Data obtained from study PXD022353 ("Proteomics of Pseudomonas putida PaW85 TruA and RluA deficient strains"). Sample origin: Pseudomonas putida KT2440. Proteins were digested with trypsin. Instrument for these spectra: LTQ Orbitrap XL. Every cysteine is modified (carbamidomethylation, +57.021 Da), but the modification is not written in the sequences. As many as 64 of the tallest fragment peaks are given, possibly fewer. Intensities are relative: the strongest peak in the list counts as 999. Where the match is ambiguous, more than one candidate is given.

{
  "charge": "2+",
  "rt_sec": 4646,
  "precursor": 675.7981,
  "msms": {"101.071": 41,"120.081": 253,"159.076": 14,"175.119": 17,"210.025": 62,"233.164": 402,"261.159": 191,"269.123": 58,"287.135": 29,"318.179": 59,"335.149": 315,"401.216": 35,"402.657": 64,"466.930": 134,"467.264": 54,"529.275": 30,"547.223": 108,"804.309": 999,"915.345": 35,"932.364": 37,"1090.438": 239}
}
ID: FLGTQPCPDCR
Estimated confidence: 99%
Modifications: only the fixed ones
Calculated monoisotopic mass: 1349.5856 Da
Precursor mass error: -3.0 ppm
Explained intensity: 92%
Backbone bonds with an ion: 7 of 10
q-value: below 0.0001
Taxon: Pseudomonas putida
Observed mass: 1349.582 Da
Residues the ladder does not order: F1-L2, P6-C7, P8-D9
What each peak is:
m/z 101.071: immonium Q
m/z 120.081: immonium F
m/z 159.076: int(GT)
m/z 175.119: y1
m/z 233.164: a2
m/z 261.159: b2
m/z 269.123: int(GTQ-H2O)
m/z 287.135: int(GTQ)
m/z 318.179: b3
m/z 335.149: y2
m/z 401.216: b4-H2O
m/z 402.657: y6++
m/z 529.275: b5-H2O
m/z 547.223: y4
m/z 804.309: y6
m/z 915.345: y7-NH3
m/z 932.364: y7
m/z 1090.438: y9